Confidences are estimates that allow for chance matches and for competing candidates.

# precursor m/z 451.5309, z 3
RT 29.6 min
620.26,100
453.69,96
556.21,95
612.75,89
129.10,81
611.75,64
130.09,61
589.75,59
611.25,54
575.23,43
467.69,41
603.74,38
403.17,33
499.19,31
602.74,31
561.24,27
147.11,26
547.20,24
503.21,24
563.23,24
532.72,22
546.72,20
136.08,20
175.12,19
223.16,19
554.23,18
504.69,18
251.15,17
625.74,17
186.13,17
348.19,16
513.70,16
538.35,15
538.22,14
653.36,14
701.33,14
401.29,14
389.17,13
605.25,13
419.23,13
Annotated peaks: y1-H2O = 129.10, y1-NH3 = 130.09, immonium Y = 136.08, y1 = 147.11, y2-H2O = 186.13, y4 = 348.19, y5 = 419.23, y9-H2O^2 = 504.69, y9^2 = 513.70, y10-H2O^2 = 554.23, y10^2 = 563.23, y11-H2O^2 = 611.25, y11-NH3^2 = 611.75, y11^2 = 620.26
Candidate peptides:
1) INVYYNEASGGK with a calcium ion in place of two protons (+37.947 Da) (unlocalised) | 90%
Precursor neutral mass: 1351.571 Da

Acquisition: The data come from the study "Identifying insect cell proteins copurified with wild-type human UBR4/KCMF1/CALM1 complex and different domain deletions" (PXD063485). The biological material was derived from Trichoplusia ni. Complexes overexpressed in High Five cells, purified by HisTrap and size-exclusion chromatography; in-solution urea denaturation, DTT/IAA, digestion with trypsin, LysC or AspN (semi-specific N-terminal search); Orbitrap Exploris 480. The sample: strain: High Five cells; material: purified recombinant human UBR4/KCMF1/CALM1 complex with copurified insect proteins; extract: HisTrap affinity and size-exclusion purification. The proteins had been digested by trypsin. The measurements used Orbitrap Exploris 480 as the mass spectrometer and HCD for fragmentation.